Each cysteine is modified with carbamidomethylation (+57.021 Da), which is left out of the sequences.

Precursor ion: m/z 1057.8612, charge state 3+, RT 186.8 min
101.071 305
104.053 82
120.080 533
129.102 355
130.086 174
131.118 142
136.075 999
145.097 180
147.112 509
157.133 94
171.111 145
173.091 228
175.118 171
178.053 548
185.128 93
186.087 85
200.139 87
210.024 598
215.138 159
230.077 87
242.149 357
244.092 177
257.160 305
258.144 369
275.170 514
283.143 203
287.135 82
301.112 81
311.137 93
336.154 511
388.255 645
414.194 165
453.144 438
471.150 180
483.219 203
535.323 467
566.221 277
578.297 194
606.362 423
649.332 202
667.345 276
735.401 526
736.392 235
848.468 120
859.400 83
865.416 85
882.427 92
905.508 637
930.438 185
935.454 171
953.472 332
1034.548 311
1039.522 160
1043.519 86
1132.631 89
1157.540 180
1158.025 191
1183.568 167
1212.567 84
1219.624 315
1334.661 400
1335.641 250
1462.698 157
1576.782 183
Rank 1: TAYFLASQAMVDNLALQDGQEGIEAFIQK
Match confidence: firm
Modifications: none; Elemental formula: C141H219N35O46S; Monoisotopic mass: 3170.5594 Da; Precursor error: +0.7 ppm; Matched intensity: 74%; Cleavages seen: 18 of 28; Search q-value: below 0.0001; Precursor neutral mass: 3170.562 Da; Stretches of unproven order: T1-A2, L5-A6, S7-Q8, M10-V11, D12-L16, G19-Q20, G22-I23
Peaks accounted for:
mz,ion
136.08,immonium Y
388.26,y3
905.51,y8
120.08,immonium F
735.40,y6
275.17,y2
336.15,b3
147.11,y1
535.32,y4
606.36,y5
1334.66,y12
258.14,y2-NH3
242.15,internal LQ
129.10,y1-H2O
953.47,b9
1219.62,y11
1034.55,y9
101.07,immonium Q
257.16,y2-H2O
667.35,b6
173.09,b2
283.14,internal YF-CO
483.22,b4
649.33,b6-H2O
578.30,b5-H2O
145.10,a2
244.09,internal QD
130.09,y1-NH3
935.45,b9-H2O
1183.57,b11
414.19,internal DNLA
1462.70,y13
171.11,internal GI
157.13,internal LA-CO
185.13,internal LA
311.14,internal YF
882.43,b8
230.08,internal DN
865.42,b8-NH3
186.09,internal GQ
104.05,immonium M
287.14,internal ASQ
301.11,internal QDG

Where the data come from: The study's record names Homo sapiens and Mus musculus. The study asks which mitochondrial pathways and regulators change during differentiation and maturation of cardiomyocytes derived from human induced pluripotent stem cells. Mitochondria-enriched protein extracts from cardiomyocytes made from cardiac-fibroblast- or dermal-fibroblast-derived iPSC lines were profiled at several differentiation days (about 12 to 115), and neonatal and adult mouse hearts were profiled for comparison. Conditions of this sample: material: heart; time: adult (90 days); extract: mitochondria-enriched protein extract. The sample was digested using trypsin. The instrument was Q Exactive.